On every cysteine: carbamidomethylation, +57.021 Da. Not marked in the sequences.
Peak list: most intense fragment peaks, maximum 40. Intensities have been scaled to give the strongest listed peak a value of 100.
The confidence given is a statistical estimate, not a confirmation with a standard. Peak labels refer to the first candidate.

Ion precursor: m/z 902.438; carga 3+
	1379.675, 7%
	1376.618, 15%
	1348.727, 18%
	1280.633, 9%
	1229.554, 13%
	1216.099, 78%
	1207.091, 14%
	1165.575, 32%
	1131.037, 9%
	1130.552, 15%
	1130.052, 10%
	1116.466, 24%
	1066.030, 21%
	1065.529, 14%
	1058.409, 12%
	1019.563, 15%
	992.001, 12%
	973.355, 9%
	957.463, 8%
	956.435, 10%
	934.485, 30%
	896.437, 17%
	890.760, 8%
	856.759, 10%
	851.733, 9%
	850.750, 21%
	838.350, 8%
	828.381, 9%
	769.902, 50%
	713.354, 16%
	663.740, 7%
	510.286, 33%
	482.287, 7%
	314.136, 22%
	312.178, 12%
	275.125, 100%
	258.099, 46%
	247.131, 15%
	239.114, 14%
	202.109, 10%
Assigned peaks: 1019.563 y8 | 510.286 y8++ | 769.902 y13++ | 934.485 y16++ | 992.001 y17++ | 1065.529 y18++ | 1130.052 y19++ | 1165.575 y20++ | 1216.099 y21++ | 275.125 b2 | 838.350 b7 | 1280.633 y10-NH3 | 1207.091 y21-H2O++ | 247.131 a2 | 896.437 precursor-H2O+++ | 239.114 HT internal | 1066.030 y18++ isotope | 1130.552 y19++ isotope
Possible identities:
1. HHTAEFDITDAAVYDEREFLVAR (90%)
Modifications: none
Monoisotopic mass: 2704.2881 Da
Intensity explained: 62%
Cleavages seen: 8 of 22
Order taken from the database: I8-D10, A11-D15, E16-R23

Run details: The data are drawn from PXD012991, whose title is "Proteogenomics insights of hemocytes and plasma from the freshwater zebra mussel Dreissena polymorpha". The sample was taken from Dreissena polymorpha. Enzyme: trypsin. Instrument | Q Exactive.